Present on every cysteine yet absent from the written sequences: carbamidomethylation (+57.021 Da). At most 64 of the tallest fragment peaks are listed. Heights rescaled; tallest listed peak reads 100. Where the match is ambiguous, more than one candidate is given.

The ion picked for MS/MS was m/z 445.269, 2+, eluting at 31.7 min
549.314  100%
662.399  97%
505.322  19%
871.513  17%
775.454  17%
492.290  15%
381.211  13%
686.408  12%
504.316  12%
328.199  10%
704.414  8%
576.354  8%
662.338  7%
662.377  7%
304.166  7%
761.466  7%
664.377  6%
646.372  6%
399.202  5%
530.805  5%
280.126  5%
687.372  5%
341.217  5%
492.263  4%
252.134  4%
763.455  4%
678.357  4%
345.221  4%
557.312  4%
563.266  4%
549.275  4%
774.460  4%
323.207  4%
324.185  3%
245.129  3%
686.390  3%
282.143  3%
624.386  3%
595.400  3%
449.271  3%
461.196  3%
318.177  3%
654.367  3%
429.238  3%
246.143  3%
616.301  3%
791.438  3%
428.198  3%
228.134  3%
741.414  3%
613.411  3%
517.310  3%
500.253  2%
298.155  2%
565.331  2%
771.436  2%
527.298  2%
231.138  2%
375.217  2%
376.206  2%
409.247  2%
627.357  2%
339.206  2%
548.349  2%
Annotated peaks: 345.221 is y3, 492.290 is y4, 549.314 is y5, 662.399 is y6, 761.466 is y7, 228.134 is b2, 341.217 is b3, 328.199 is y3-NH3, 323.207 is b3-H2O, 381.211 is b4-NH3, 527.298 is b5-H2O, 627.357 is b6-NH3, 304.166 is internal GFV
Possible sequences:
#1 QVLGFVAR (90%)
Modified residues: none
Chemical formula: C41H68N12O10
Intensity explained: 52%
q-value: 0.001
Taxon: Caulobacter vibrioides
Observed mass: 888.523 Da
Order not shown by the fragments: V6-R8

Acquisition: The material is from Caulobacter vibrioides NA1000. Conditions of this sample: strain: NA1000; medium: PYE. The enzyme used for digestion was trypsin. Which instrument? timsTOF Pro.